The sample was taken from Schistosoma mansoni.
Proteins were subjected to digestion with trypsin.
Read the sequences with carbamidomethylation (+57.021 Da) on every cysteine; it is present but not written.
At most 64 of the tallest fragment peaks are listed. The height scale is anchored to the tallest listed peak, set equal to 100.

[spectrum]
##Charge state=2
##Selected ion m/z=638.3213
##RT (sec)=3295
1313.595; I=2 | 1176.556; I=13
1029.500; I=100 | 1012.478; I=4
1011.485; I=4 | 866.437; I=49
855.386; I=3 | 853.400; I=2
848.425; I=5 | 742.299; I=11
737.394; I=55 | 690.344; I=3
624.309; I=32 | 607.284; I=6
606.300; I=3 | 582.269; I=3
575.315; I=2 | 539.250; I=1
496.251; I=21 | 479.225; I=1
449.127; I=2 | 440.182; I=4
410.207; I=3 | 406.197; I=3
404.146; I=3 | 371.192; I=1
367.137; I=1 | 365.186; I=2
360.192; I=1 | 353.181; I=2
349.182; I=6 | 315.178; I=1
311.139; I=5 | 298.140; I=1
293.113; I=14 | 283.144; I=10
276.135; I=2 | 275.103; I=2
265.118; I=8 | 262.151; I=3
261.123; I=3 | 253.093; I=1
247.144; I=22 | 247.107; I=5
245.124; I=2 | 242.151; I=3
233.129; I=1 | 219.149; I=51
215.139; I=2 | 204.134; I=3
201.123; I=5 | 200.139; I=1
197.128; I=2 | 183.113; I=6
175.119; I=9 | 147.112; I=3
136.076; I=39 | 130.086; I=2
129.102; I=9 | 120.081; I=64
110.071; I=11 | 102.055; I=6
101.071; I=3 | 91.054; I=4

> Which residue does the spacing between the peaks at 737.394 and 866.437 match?
The gap equals 129.043 and corresponds to glutamate (E), which has a residue mass of 129.043.

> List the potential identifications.
VFYELQFSSR
Match confidence: secure, 99%
Alternative assignments: none found

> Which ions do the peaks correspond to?
imm. Q = 101.071 | imm. E = 102.055 | imm. F = 120.081 | imm. Y = 136.076 | y1 = 175.119 | a2 = 219.149 | internal LQ = 242.151 | y2-NH3 = 245.124 | b2 = 247.144 | y2 = 262.151 | internal YE-CO = 265.118 | internal YE-H2O = 275.103 | internal QF = 276.135 | internal FY-CO = 283.144 | internal YE = 293.113 | internal FY = 311.139 | y3 = 349.182 | internal ELQ-H2O = 353.181 | y6-H2O²⁺ = 360.192 | internal ELQ = 371.192 | internal YEL = 406.197 | b3 = 410.207 | internal FYE = 440.182 | y4-NH3 = 479.225 | y4 = 496.251 | b4 = 539.250 | y5-H2O = 606.300 | y5-NH3 = 607.284 | y5 = 624.309 | y6 = 737.394 | y7-H2O = 848.425 | y7 = 866.437 | y8-H2O = 1011.485 | y8-NH3 = 1012.478 | y8 = 1029.500

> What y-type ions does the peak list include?
y1, y2, y3, y4, y5, y6, y7 and y8.

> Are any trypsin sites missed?
None.